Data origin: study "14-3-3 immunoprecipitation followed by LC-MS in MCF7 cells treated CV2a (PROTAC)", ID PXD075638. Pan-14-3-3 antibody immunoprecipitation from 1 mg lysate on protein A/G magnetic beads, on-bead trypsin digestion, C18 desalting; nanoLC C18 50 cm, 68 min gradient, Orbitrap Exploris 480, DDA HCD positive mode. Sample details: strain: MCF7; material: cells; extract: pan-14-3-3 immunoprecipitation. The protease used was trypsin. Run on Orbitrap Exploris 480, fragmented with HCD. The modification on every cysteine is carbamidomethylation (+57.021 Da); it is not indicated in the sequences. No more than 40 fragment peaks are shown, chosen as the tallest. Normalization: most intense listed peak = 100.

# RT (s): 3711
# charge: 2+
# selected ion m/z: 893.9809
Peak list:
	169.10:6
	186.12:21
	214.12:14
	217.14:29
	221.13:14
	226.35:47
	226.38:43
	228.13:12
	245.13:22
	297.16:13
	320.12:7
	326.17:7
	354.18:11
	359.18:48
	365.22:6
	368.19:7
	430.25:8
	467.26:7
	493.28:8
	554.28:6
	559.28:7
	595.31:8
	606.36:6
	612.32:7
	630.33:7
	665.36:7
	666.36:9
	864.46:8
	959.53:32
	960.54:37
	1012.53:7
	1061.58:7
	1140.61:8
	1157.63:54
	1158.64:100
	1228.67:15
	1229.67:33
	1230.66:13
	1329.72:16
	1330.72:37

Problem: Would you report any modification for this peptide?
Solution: No, nothing to report.

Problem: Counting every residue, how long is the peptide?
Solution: Its length is 16 residues.

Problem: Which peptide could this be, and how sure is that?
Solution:
1) MLNVTAPTPQQLQAFK: 99%

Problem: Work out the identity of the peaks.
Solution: y3 (365.22); y4 (493.28); y5 (606.36); y8 (959.53); y10 (1157.63); y11 (1228.67); y12 (1329.72); y12++ (665.36); b2 (245.13); b3 (359.18); b6 (630.33); y10-NH3 (1140.61); b6-H2O (612.32); a2 (217.14); int PQQ (354.18); int PQQL (467.26); int PQQLQA (666.36); y8 isotope (960.54)

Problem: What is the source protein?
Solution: Serine/threonine-protein kinase B-raf (BRAF, P15056), residues 484 to 499.

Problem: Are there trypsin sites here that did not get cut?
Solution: No missed sites.

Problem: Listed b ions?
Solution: b2, b3 and b6.

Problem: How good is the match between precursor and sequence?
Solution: Theoretical m/z 893.9796; mass error +1.4 ppm.